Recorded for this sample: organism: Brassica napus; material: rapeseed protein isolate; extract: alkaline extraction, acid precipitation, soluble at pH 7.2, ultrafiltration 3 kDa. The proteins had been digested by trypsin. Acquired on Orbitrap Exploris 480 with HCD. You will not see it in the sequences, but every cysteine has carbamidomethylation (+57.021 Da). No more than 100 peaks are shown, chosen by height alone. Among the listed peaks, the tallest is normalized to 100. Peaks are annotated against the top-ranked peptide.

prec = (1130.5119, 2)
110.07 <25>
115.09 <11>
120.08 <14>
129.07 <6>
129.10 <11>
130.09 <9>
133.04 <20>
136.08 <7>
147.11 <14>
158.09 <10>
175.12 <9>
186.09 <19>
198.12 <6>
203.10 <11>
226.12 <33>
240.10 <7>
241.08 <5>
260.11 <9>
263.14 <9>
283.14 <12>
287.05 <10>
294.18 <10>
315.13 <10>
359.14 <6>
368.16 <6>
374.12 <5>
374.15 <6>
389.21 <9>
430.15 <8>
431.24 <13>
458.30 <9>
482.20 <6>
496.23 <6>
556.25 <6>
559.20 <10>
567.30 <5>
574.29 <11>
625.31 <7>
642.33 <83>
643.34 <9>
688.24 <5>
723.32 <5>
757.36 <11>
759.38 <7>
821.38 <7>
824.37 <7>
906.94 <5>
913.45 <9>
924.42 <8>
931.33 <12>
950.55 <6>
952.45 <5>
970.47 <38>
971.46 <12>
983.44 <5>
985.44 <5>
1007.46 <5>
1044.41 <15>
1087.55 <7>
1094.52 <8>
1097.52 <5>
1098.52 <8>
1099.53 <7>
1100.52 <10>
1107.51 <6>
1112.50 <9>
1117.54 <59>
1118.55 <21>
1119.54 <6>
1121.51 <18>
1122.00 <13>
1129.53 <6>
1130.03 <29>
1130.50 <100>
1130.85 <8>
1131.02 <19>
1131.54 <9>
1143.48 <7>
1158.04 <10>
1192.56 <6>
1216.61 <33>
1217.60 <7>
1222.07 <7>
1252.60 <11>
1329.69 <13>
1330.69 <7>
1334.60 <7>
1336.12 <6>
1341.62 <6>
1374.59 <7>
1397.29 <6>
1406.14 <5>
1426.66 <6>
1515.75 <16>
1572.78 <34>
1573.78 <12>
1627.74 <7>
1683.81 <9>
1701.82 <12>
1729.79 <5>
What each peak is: y1 = 147.11 | y2 = 294.18 | y3 = 431.24 | y5 = 642.33 | y6 = 757.36 | y8 = 913.45 | y9 = 970.47 | y10 = 1117.54 | y11 = 1216.61 | y12 = 1329.69 | y14 = 1515.75 | y15 = 1572.78 | y16 = 1701.82 | b2 = 186.09 | b3 = 315.13 | b4 = 430.15 | b5 = 559.20 | b6 = 688.24 | b9 = 931.33 | b10 = 1044.41 | b11 = 1143.48 | y1-H2O = 129.10 | y1-NH3 = 130.09 | y5-NH3 = 625.31 | y10-NH3 = 1100.52 | y16-H2O = 1683.81 | a2 = 158.09 | parent-H2O^2 = 1121.51 | int EDE = 374.12 | int PNHF = 496.23 | Imm-H = 110.07 | Imm-F = 120.08 | y5 iso1 = 643.34 | y10 iso1 = 1118.55 | y11 iso1 = 1217.60 | y12 iso1 = 1330.69 | y15 iso1 = 1573.78
Candidate: NAEDEEGGELVFGGVDPNHFK
Match confidence: 0.99
Mods: none
Matched intensity: 49%
Bonds covered: 16 of 20